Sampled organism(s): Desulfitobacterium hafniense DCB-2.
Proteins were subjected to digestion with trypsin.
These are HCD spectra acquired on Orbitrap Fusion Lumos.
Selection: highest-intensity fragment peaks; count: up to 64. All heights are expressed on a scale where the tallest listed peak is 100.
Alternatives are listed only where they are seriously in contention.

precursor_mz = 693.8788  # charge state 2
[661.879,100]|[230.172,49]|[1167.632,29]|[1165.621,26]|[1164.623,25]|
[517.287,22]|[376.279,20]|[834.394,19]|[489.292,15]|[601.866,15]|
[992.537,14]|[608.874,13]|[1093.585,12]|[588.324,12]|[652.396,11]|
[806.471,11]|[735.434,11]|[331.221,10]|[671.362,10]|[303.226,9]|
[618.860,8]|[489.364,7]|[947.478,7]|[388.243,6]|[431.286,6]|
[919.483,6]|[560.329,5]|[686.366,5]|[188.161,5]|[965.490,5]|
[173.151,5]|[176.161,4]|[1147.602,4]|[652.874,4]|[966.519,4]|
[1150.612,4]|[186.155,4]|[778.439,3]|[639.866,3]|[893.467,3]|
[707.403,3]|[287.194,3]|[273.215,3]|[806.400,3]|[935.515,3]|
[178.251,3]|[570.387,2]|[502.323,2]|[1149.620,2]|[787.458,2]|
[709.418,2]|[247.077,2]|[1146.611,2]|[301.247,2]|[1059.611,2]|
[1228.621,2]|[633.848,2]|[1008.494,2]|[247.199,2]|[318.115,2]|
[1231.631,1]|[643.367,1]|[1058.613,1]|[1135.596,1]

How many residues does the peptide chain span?
Number of residues: 8.

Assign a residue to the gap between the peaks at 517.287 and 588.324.
The gap comes to 71.037. The residue that fits is alanine (A), residue mass 71.037.

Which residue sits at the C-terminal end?
Lysine, symbol K.

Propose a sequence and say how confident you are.
[TMT6plex]-TGEAM[Oxidation]M[Dioxidation]IK[TMT6plex]
Estimated probability: 90%

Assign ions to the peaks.
661.879 [parent-CH4SO++], 230.172 [whole tag], 517.287 [b3], 376.279 [y1], 834.394 [b6-CH4SO], 489.292 [a3], 992.537 [y7-CH4SO], 588.324 [b4], 652.396 [y3], 806.471 [y5-CH4SO], 735.434 [y4-CH4SO], 331.221 [b1], 671.362 [b5-CH4SO], 303.226 [a1], 489.364 [y2], 947.478 [b7-CH4SO], 388.243 [b2], 560.329 [a4], 935.515 [y6-CH4SO]

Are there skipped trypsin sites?
No missed sites.

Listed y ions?
y1, y2 and y3.

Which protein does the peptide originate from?
Extracellular solute-binding protein family 5 (Dhaf_3016, B8FZX8), residues 262 to 269.

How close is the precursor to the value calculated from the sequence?
m/z calculated: 693.8723. Resulting error: +9.4 ppm.